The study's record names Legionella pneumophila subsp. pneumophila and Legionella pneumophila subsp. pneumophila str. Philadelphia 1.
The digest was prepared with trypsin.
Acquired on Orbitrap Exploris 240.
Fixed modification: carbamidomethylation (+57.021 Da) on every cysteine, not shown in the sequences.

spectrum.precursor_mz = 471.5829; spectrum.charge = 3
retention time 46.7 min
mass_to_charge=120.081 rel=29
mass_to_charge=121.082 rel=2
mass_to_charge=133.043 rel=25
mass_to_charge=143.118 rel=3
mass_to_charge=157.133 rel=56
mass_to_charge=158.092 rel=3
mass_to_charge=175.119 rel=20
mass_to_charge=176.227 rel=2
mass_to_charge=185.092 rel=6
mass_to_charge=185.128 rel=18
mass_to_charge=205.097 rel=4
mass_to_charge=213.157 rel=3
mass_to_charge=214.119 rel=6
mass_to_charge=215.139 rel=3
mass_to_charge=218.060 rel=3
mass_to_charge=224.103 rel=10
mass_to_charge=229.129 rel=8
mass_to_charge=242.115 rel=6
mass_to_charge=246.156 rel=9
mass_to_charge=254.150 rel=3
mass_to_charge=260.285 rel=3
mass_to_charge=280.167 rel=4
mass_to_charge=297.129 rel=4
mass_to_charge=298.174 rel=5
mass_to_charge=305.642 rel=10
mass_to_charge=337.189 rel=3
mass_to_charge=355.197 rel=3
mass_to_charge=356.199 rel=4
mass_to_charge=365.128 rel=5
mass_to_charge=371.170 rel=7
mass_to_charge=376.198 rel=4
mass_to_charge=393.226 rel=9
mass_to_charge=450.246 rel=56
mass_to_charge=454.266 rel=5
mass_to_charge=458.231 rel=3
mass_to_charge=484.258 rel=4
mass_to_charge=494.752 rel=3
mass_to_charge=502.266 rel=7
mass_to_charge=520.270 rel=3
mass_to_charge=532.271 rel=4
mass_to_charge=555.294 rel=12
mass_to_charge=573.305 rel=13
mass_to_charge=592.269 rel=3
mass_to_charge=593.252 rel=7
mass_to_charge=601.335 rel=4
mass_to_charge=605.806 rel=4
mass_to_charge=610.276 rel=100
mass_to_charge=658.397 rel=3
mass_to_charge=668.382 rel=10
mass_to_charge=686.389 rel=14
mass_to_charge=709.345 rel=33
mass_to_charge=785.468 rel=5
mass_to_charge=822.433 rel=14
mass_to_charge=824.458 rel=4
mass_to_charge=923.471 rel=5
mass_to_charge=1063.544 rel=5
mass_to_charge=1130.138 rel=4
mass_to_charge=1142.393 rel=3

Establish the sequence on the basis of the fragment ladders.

The precursor appears at m/z 471.5829 with charge 3+; its neutral mass is 1411.727 Da.

y ions: C-terminus first, starting mass water plus a proton (19.018):
y1 175.119: +156.101 = R
y2 246.156: +71.037 = A
y3 393.226: +147.070 = F
y4 450.246: +57.020 = G
y5 610.276: +160.030 = C(+57.02)
y6 709.345: +99.069 = V
y7 822.433: +113.088 = L/I
y8 923.471: +101.038 = T
MH+ - last y ion: 489.26 = residues not identified by this step

That gives <gap 489.26>TLVCGFAR; these steps do not settle the rest. Read L as L or I.

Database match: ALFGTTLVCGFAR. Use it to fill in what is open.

489.26 Da is ALFGT, whose residues add up to 489.259.
Its calculated mass is 1411.728 Da, and the precursor gives 1411.727.

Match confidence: near certain, 99%
Interpreted peaks:
| m/z | ion |
|---|---|
| 120.081 | immonium F |
| 121.082 | immonium F isotope |
| 133.043 | immonium C(cam) |
| 157.133 | a2 |
| 158.092 | y1-NH3 |
| 175.119 | y1 |
| 185.128 | b2 |
| 205.097 | internal FG |
| 215.139 | internal TL |
| 218.060 | internal CG |
| 229.129 | y2-NH3 |
| 246.156 | y2 |
| 297.129 | y5-NH3++ |
| 305.642 | y5++ |
| 365.128 | internal CGF |
| 376.198 | y3-NH3 |
| 393.226 | y3 |
| 450.246 | y4 |
| 532.271 | y10-H2O++ |
| 573.305 | b6-H2O |
| 593.252 | y5-NH3 |
| 605.806 | y11-H2O++ |
| 610.276 | y5 |
| 686.389 | b7-H2O |
| 709.345 | y6 |
| 822.433 | y7 |
| 923.471 | y8 |